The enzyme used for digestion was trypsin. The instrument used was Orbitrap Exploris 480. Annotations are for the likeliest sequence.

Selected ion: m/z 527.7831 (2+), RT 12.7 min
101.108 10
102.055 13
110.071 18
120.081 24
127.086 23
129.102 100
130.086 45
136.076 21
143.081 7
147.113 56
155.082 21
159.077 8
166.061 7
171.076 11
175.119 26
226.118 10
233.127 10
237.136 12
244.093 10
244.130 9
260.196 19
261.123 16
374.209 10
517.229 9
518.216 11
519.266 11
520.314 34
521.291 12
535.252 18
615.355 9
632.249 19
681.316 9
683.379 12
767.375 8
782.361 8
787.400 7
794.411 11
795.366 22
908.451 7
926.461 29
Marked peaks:
147.11: y1 +K
260.20: y2 +L
520.31: y4 +PY
683.38: y5 +Y
926.46: y7 +DQ
244.13: b2 +KD
535.25: b4 +QY
795.37: b6 +PY
908.45: b7 +L
129.10: y1-H2O
130.09: y1-NH3
794.41: y6-NH3
226.12: b2-H2O
101.11: a1
767.38: a6
519.27: prec-NH3++
233.13: int(YP-CO)
244.09: int(DQ)
261.12: int(YP)
374.21: int(PYL)
136.08: Y immonium
Best candidate: KDQYPYLK
Certainty: 99%
Mods: none
Chemical formula: C50H75N11O14
Matched intensity: 65%
Bond coverage: 6 of 7
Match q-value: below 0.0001
Protein: Perilipin-2 (PLIN2, Q99541)
Protein positions: 37-44
Organism: Homo sapiens
Observed mass: 1053.552 Da